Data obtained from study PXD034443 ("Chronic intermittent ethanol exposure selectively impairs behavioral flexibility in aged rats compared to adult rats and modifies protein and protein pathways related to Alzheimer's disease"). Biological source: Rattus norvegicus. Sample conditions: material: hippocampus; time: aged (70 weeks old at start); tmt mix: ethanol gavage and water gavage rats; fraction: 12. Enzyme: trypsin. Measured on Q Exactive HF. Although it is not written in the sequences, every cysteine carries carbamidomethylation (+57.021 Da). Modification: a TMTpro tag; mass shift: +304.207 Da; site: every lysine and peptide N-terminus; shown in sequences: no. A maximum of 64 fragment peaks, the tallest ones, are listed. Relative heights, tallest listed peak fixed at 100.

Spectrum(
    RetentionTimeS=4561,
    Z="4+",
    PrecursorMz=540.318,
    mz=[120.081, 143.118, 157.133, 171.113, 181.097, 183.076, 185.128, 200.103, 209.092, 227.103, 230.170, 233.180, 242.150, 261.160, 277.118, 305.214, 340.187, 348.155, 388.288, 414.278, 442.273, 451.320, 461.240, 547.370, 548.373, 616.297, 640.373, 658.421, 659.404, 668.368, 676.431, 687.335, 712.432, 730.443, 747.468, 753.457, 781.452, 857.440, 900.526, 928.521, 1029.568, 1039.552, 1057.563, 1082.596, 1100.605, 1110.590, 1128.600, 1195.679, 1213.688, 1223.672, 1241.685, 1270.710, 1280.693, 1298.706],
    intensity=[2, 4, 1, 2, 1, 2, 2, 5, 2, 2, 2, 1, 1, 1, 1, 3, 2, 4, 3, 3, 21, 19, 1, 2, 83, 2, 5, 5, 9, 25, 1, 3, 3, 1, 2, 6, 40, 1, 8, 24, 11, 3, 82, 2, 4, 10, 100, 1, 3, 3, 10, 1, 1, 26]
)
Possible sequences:
  HPELFEALGIAQPK - 99%
Modified residues: only the fixed ones
Monoisotopic mass: 2157.2443 Da
Intensity explained: 97%
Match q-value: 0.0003
Species: Rattus norvegicus
Residues the ladder does not order: P2-E3
What each peak is:
  1128.60 b7
  548.37 y2
  1057.56 b6
  781.45 b4
  1298.71 b9
  668.37 b3
  928.52 b5
  442.27 b1
  451.32 y1
  1029.57 a6
  1241.69 b8
  1110.59 b7-H2O
  659.40 y3-NH3
  900.53 a5
  753.46 a4
  200.10 internal AQ
  658.42 y3-H2O
  640.37 a3
  1100.61 a7
  143.12 internal LG-CO
  348.16 internal FEA
  305.21 whole tag
  1213.69 a8
  687.34 internal PELFEA
  1039.55 b6-H2O
  414.28 a1
  1223.67 b8-H2O
  120.08 immonium F
  340.19 internal PEL
  616.30 internal PELFE
  171.11 internal LG
  209.09 internal PE-H2O
  227.10 internal PE
  747.47 y4
  185.13 internal AL
  1270.71 a9
  1280.69 b9-H2O
  461.24 internal LFEA
  277.12 internal FE
  730.44 y4-NH3
  242.15 internal ALG
  261.16 b2-H2O(2+)
  676.43 y3
  157.13 internal AL-CO